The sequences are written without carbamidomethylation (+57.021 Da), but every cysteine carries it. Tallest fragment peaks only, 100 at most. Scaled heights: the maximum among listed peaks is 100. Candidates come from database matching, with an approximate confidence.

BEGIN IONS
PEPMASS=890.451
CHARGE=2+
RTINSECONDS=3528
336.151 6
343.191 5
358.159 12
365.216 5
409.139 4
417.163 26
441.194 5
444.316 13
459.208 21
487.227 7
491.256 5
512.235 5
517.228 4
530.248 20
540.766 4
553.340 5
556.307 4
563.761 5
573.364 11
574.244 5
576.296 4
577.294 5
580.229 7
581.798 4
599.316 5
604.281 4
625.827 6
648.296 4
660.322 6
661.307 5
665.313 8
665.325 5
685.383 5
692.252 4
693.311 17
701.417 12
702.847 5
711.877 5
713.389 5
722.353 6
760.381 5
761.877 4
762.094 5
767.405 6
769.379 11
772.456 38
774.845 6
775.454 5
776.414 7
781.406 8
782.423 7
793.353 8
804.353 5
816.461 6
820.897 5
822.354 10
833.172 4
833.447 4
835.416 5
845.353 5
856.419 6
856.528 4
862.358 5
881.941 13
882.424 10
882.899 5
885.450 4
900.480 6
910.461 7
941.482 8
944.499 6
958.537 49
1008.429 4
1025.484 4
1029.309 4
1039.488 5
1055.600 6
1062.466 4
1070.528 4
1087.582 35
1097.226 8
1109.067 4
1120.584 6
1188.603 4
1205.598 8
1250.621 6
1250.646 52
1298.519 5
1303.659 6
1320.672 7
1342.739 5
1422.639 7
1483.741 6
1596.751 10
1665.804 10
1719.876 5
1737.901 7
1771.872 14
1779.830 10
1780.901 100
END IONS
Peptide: LEDTAYEWAQEILAK 99%
Modified residues: none
Chemical formula: C81H122N18O27
Intensity explained: 42%
Bond coverage: 10 of 14
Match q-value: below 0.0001
Protein match: 1,4-dihydroxy-2-naphthoyl-CoA synthase (menB, A0A3M7L7V9)
Location: 203-217
Order not fixed by the main ion series: L1-E2, I12-K15
Ions assigned: 1250.646 (y10); 958.537 (y8); 772.456 (y7); 1087.582 (y9); 417.163 (EDTA internal); 459.208 (b4); 530.248 (b5); 693.311 (b6); 444.316 (y4); 881.941 (p-17^2+); 701.417 (y6); 358.159 (b3); 769.379 (y13^2+); 573.364 (y5); 822.354 (b7); 665.313 (a6); 625.827 (y10^2+); 1303.659 (y11-18); 512.235 (b5-18); 760.381 (y13-18^2+); 711.877 (y12^2+); 441.194 (b4-18); 804.353 (b7-18); 1008.429 (b8)

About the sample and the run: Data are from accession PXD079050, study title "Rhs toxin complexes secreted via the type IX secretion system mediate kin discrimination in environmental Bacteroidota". The sample is from Chryseobacterium nematophagum. Recorded for this sample: material: culture supernatant (secreted proteins); time: overnight culture; extract: TCA precipitation. Digestion: trypsin. Run on timsTOF HT.